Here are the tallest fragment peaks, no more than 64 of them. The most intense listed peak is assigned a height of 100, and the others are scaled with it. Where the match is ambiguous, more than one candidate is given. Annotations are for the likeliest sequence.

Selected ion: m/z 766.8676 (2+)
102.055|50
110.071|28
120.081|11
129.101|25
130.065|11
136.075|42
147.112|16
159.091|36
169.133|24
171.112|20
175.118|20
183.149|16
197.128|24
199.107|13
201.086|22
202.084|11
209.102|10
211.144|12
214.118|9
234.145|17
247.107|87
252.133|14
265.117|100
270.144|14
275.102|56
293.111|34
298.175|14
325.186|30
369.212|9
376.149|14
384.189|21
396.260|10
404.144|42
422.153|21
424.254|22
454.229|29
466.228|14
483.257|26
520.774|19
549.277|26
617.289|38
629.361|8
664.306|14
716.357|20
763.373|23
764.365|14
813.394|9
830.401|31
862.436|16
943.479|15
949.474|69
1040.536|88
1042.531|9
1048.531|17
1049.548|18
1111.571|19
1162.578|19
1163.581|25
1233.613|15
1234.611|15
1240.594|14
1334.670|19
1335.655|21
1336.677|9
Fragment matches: y(1) +K = 147.112, y(2) +S = 234.145, y(4) +GY = 454.229, y(5) +Y = 617.289, y(6) +V = 716.357, y(7) +N = 830.401, y(8) +L = 943.479, y(9) +P = 1040.536, y(9)^2 = 520.774, y(10) +A = 1111.571, b(2) +EY = 293.111, b(3) +E = 422.153, y(1)-H2O = 129.101, b(2)-H2O = 275.102, b(3)-H2O = 404.144, a(1) = 102.055, a(2) = 265.117, int. PL-CO = 183.149, int. EA = 201.086, int. PL = 211.144, int. NV = 214.118, int. PLN = 325.186, int. PLNV = 424.254, immonium Y = 136.075
Sequence: EYEAPLNVYGYSK (99%)
Theoretical neutral mass: 1531.7195 Da
Mass error: +0.8 ppm
Bond coverage: 10 of 12
Order not shown by the fragments: E1-Y2, G10-Y11

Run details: Proteins were digested with trypsin. Data were collected on Q Exactive HF-X.